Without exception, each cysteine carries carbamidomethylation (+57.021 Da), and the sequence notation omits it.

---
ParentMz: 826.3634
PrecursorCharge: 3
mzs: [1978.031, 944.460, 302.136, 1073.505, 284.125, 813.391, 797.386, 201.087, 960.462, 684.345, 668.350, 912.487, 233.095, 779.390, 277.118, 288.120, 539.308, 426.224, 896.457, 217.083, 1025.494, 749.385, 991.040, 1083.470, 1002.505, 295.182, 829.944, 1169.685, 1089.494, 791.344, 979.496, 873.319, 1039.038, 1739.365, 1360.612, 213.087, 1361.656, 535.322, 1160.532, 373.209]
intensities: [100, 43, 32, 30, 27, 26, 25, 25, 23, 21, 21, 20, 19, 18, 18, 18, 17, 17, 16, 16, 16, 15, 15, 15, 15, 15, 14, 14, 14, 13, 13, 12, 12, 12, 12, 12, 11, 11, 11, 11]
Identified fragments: 295.182 y2 +NR[Label:13C(6)], 426.224 y3 +M, 539.308 y4 +I, 668.350 y5 +E, 797.386 y6 +E, 944.460 y7 +F, 1073.505 y8 +E, 1360.612 y11 +SEA, 213.087 b2-CH4SO, 288.120 internal-DTA
Best hit: EM[Oxidation]DTAR[Label:13C(6)]T[Phospho]PLSEAEFEEIMNR[Label:13C(6)]
Confidence: 65%
Also possible: EM[Oxidation]DT[Phospho]AR[Label:13C(6)]TPLSEAEFEEIMNR[Label:13C(6)] (confidence 20%)
The site of the modification is ambiguous.
Protein: Cleavage and polyadenylation specificity factor subunit 6 (CPSF6, Q16630); Residues: 401-420; Measured neutral mass: 2476.068 Da

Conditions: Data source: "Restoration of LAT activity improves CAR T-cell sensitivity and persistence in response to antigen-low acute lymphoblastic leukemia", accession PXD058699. Sample species: Homo sapiens. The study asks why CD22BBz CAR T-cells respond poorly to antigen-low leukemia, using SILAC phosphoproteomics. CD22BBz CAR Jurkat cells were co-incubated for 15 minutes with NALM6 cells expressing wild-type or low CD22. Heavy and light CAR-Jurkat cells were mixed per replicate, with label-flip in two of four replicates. Protein cleavage by trypsin. The mass spectrometer was Q Exactive HF-X. These are deconvoluted peaks, so an ion of higher charge, the precursor included, can appear at its 1+ m/z.